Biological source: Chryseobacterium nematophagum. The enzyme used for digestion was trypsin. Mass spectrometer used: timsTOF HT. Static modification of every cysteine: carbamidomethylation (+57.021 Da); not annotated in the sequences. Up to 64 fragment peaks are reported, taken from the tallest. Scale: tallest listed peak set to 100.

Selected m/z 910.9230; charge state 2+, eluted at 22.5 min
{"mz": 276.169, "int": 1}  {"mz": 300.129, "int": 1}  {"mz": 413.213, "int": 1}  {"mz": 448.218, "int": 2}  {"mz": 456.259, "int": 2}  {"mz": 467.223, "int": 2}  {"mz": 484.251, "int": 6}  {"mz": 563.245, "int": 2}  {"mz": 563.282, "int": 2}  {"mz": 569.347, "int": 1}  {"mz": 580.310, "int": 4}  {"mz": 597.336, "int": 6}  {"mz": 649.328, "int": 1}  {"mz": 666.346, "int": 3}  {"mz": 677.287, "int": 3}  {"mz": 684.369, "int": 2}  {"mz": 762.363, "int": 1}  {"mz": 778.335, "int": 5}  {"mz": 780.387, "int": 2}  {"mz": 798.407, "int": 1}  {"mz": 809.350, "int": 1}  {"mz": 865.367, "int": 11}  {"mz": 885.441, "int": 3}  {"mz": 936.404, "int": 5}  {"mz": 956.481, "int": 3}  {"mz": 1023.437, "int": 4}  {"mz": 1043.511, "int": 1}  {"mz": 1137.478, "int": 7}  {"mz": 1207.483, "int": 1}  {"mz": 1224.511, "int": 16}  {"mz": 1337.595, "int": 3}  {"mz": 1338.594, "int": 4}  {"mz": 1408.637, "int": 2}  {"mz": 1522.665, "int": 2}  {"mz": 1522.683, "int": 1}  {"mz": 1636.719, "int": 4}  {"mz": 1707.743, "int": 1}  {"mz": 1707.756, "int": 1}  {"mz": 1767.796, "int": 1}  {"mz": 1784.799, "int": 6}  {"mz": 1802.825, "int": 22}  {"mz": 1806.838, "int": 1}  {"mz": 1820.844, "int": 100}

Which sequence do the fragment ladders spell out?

The precursor at m/z 910.9230 with charge 2+ has a neutral mass of 1819.831 Da.

Start at 19.018 (water plus a proton) and follow the y series from the C-terminus:
y2 276.169: +257.151 = a gap that may be E + K, or R + T (this step gives no order)
y4 448.218: +172.049 = a gap that may be D + G (this step gives no order)
y5 563.245: +115.027 = D
y6 677.287: +114.042 = N
y7 778.335: +101.048 = T
y8 865.367: +87.032 = S
y9 936.404: +71.037 = A
y10 1023.437: +87.033 = S
y11 1137.478: +114.041 = N
y12 1224.511: +87.033 = S
y13 1337.595: +113.084 = L/I
y14 1408.637: +71.042 = A
y15 1522.665: +114.028 = N
y16 1636.719: +114.054 = N
y17 1707.756: +71.037 = A
Step from the last y ion to MH+: 113.08 = L/I

b ladder as read from the N-terminus, with a proton (1.007) as the base:
b 413.213: +412.206 = a gap, not read here
b 484.251: +71.038 = A
b 597.336: +113.085 = L/I
b 684.369: +87.033 = S
b 798.407: +114.038 = N
b 885.441: +87.034 = S
b 956.481: +71.040 = A
b 1043.511: +87.030 = S

These steps get as far as LANNALSNSASTND<172.049><257.151>, leaving the gaps open. Each L may be isoleucine.

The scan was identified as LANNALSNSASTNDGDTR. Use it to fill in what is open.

The gap of 172.049 is GD, calculated 172.048.
The gap of 257.151 is TR, calculated 257.149.
The peptide's calculated mass is 1819.830 Da.

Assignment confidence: 99%
Fragment matches: 1820.84 -> parent, 1224.51 -> y12, 865.37 -> y8, 1137.48 -> y11, 484.25 -> b5, 597.34 -> b6, 778.34 -> y7, 936.40 -> y9, 1338.59 -> y13 M+1, 1023.44 -> y10, 580.31 -> b6-NH3, 1636.72 -> y16, 1337.60 -> y13, 885.44 -> b9, 677.29 -> y6, 956.48 -> b10, 563.25 -> y5, 448.22 -> y4, 467.22 -> b5-NH3, 684.37 -> b7, 1408.64 -> y14, 1522.67 -> y15, 456.26 -> a5, 413.21 -> b4, 1207.48 -> y12-NH3, 798.41 -> b8, 1707.76 -> y17, 1043.51 -> b11, 276.17 -> y2, 300.13 -> internal ANN